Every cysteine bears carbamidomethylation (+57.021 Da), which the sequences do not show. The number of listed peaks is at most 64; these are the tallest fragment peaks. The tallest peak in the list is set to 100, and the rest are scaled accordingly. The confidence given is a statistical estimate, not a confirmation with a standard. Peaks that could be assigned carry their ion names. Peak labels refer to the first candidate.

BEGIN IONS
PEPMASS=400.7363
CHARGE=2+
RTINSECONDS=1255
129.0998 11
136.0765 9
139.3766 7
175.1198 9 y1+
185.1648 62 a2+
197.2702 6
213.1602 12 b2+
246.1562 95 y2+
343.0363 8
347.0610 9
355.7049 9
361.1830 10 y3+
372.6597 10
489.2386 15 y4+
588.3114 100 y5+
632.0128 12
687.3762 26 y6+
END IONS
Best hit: IVVQDAR
Estimated probability: 99%
Modifications: none; Precursor mass error: +3.6 ppm; Matched intensity: 80%; Bonds covered: 6 of 6; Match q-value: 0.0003; Residues the ladder does not order: none

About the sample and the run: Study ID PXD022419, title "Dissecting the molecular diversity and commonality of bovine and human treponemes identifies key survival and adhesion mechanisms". The sample: organism: Treponema pedis; material: cell pellet. The digest was prepared with trypsin. Instrument for these spectra: Q Exactive.